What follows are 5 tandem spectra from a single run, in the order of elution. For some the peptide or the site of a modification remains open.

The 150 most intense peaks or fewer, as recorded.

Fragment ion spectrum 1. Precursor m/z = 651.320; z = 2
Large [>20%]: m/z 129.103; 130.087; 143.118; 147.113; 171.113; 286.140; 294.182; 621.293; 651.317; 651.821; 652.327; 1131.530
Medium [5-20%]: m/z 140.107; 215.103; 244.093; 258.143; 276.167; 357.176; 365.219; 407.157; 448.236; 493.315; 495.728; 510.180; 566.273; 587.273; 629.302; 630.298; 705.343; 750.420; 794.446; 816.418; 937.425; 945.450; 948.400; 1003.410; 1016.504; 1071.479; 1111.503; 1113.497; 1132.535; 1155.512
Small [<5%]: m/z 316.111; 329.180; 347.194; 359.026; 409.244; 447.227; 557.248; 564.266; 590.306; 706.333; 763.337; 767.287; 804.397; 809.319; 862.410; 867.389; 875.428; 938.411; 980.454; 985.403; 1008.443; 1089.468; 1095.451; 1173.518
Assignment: AVDAETAEKAFK, carrying a sodium ion in place of a proton (+21.982 Da) at an undetermined site
Chance of being right: 0.90
Fragment assignments:
147.113,y(1)+
294.182,y(2)+
365.219,y(3)+
493.315,y(4)+
816.418,y(7)+
1016.504,y(9)+
1131.530,y(10)+
566.273,y(10)++
171.113,b(2)+
286.140,b(3)+
357.176,b(4)+
587.273,b(6)+
937.425,b(9)+
129.103,y(1)-H2O+
130.087,y(1)-NH3+
495.728,b(10)-H2O++
143.118,a(2)+
258.143,a(3)+
329.180,a(4)+
215.103,internal VD
1132.535,y(10)+ 13C

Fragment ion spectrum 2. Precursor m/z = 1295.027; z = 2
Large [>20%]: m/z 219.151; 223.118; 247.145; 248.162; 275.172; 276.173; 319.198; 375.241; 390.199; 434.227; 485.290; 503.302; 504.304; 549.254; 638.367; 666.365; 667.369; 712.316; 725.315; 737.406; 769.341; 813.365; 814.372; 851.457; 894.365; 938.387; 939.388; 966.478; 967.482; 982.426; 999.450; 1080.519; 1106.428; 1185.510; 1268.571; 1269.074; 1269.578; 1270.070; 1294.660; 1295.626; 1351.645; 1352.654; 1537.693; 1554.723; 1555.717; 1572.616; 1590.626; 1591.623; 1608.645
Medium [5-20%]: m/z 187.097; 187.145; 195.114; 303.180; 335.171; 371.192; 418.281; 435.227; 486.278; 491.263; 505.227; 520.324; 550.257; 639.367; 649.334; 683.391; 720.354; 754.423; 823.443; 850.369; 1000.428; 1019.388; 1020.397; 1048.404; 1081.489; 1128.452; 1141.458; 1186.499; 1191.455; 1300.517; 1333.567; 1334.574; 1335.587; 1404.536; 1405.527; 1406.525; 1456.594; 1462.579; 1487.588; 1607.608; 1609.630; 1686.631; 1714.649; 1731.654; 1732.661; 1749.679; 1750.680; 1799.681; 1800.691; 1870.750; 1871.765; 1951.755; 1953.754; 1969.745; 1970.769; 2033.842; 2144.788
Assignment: VFKQYANDNGVDGEWTYDDATK, carrying an iron(III) ion in place of three protons (+52.911 Da) at an undetermined site
Chance of being right: 0.90
Fragment assignments:
248.162,y(2)+
319.198,y(3)+
434.227,y(4)+
549.254,y(5)+
712.316,y(6)+
813.365,y(7)+
999.450,y(8)+
1185.510,y(10)+
1300.517,y(11)+
247.145,b(2)+
375.241,b(3)+
503.302,b(4)+
666.365,b(5)+
737.406,b(6)+
851.457,b(7)+
1019.388,b(8)+
1404.536,b(12)+
1590.626,b(14)+
982.426,y(8)-NH3+
485.290,b(4)-H2O+
486.278,b(4)-NH3+
649.334,b(5)-NH3+
1572.616,b(14)-H2O+
219.151,a(2)+
638.367,a(5)+
276.173,internal FK
491.263,internal KQYA
435.227,y(4)+ 13C
504.304,b(4)+ 13C
550.257,y(5)+ 13C
639.367,a(5)+ 13C
667.369,b(5)+ 13C
814.372,y(7)+ 13C
1020.397,b(8)+ 13C
1405.527,b(12)+ 13C
1406.525,b(12)+ 13C2
1591.623,b(14)+ 13C

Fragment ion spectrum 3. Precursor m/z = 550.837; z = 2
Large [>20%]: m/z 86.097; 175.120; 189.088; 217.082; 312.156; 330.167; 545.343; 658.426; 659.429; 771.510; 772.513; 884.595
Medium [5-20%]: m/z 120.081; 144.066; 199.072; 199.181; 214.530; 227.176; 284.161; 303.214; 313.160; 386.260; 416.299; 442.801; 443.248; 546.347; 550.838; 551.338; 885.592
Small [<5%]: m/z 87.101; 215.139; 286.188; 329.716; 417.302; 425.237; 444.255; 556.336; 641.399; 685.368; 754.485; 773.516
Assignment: [Formyl]-STILLKIER
Chance of being right: 0.55
Could also be: [Formyl]-STILKLIER 0.15; none of these 0.30
The peaks leave doubt about the order of one residue pair.
Fragment assignments (first sequence):
175.120,y(1)+
545.343,y(4)+
658.426,y(5)+
329.716,y(5)++
771.510,y(6)+
386.260,y(6)++
884.595,y(7)+
442.801,y(7)++
217.082,b(2)+
330.167,b(3)+
443.248,b(4)+
556.336,b(5)+
641.399,y(5)-NH3+
754.485,y(6)-NH3+
199.072,b(2)-H2O+
312.156,b(3)-H2O+
425.237,b(4)-H2O+
189.088,a(2)+
550.838,parent++
199.181,internal IL-CO
215.139,internal TI
227.176,internal IL
86.097,immonium L/I
87.101,immonium L/I 13C
313.160,b(3)-H2O+ 13C
444.255,b(4)+ 13C
546.347,y(4)+ 13C
551.338,parent++ 13C
659.429,y(5)+ 13C
772.513,y(6)+ 13C
773.516,y(6)+ 13C2
885.592,y(7)+ 13C

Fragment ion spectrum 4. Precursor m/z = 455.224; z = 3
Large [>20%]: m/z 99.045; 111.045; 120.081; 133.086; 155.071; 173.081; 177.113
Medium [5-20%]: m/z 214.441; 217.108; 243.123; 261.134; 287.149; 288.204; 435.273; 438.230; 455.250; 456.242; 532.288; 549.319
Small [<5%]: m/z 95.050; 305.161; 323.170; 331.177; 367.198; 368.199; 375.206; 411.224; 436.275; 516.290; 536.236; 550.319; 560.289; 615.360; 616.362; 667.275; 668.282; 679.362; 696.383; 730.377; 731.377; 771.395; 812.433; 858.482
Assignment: MKYEDFNFIR via the M+1 peak
Chance of being right: 0.90
Chemical formula: C63H91N15O17S | Calculated mass: 1361.6438 Da
Fragment assignments:
288.204,y(2)+
435.273,y(3)+
549.319,y(4)+
696.383,y(5)+
667.275,b(5)+
532.288,y(4)-NH3+
679.362,y(5)-NH3+
120.081,immonium F
436.275,y(3)+ 13C
550.319,y(4)+ 13C
668.282,b(5)+ 13C

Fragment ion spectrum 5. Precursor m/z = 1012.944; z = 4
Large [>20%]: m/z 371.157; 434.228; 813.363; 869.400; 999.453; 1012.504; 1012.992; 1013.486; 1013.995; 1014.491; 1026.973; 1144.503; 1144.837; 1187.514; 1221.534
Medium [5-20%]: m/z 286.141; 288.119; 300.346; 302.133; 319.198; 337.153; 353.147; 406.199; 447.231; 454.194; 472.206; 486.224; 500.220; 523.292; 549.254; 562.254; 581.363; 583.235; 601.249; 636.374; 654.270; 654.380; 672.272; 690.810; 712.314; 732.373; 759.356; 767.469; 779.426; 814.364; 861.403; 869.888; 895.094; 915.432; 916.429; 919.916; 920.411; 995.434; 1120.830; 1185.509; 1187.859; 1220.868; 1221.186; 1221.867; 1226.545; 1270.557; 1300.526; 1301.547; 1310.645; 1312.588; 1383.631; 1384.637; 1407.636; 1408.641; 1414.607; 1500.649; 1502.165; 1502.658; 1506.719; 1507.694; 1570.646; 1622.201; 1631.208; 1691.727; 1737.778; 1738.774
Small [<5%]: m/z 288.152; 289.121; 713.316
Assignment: GETTTEAVDAATAEKVFKQYANDNGVDGEWTYDDATK with a calcium ion in place of two protons (+37.947 Da) (unlocalised)
Chance of being right: 0.40
Could also be: none of these 0.60
Fragment assignments:
319.198,y(3)+
434.228,y(4)+
549.254,y(5)+
712.314,y(6)+
813.363,y(7)+
999.453,y(8)+
500.220,y(8)++
1185.509,y(10)+
1300.526,y(11)+
1570.646,y(14)+
1502.165,y(26)++
1220.868,y(33)+++
288.119,b(3)+
861.403,b(17)++
1301.547,b(36)+++
1622.201,y(29)-NH3++
371.157,b(4)-H2O+
472.206,b(5)-H2O+
601.249,b(6)-H2O+
672.272,b(7)-H2O+
286.141,internal AVD
302.133,internal TEA
289.121,b(3)+ 13C
713.316,y(6)+ 13C
814.364,y(7)+ 13C
1502.658,y(26)++ 13C

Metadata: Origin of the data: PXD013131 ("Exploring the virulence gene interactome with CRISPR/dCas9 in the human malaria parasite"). In terms of species, the sample is from Plasmodium falciparum 3D7. The study identifies proteins associated with var virulence gene regulatory elements in Plasmodium falciparum by targeting a tagged, catalytically inactive Cas9 to var promoters or introns, cross-linking, and immunoprecipitating chromatin for label-free proteomics. A non-targeted dCas9 strain served as background control, with replicate immunoprecipitations per strain. Conditions of this sample: strain: 3D7. The protein sample was treated with trypsin for digestion. Instrument and fragmentation method: Q Exactive HF-X, HCD.